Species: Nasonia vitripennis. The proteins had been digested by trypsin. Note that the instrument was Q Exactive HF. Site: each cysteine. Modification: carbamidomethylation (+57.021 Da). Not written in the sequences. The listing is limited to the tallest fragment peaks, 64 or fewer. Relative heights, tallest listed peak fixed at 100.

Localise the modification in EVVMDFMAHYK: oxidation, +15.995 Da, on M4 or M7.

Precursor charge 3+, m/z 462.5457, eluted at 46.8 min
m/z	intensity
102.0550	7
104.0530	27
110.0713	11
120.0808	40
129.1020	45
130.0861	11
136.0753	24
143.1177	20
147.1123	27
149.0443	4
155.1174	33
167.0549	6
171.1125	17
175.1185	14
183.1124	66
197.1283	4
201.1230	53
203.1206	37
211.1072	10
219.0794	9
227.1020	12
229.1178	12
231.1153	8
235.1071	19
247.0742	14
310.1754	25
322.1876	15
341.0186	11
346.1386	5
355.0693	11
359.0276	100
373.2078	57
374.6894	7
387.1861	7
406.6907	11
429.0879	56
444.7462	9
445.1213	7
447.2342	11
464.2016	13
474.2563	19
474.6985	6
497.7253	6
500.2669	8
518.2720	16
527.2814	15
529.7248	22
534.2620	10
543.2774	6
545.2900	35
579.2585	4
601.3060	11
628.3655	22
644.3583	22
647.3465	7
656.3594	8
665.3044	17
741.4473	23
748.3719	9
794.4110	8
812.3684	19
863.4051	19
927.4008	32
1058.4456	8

Modification at M7 explains y5 at 665.3044, y6 at 812.3684 and y7 at 927.4008; modification at M4 does not. The peptide is EVVMDFM[+15.9949]AHYK, with the modification on M7.

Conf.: almost certain, 99%
Fragment assignments:
- y1, 147.1123
- y2, 310.1754
- y3, 447.2342
- y4, 518.2720
- y5, 665.3044
- y6, 812.3684
- y6^2, 406.6907
- y7, 927.4008
- y7^2, 464.2016
- y8, 1058.4456
- y8^2, 529.7248
- y9^2, 579.2585
- b2, 229.1178
- y1-H2O, 129.1020
- y1-NH3, 130.0861
- y5-CH4SO, 601.3060
- y6-CH4SO, 748.3719
- y6-CH4SO^2, 374.6894
- y7-CH4SO, 863.4051
- y8-CH4SO^2, 497.7253
- b2-H2O, 211.1072
- a1, 102.0550
- a2, 201.1230
- imm. M, 104.0530
- imm. H, 110.0713
- imm. F, 120.0808
- imm. Y, 136.0753
Another precursor seems to contribute: IKLDTGLVATPEK, charge 3, m/z 462.27; its peaks: y3 373.2078, y4 474.2563, y5 545.2900, b6 628.3655, y6 644.3583, b7 741.4473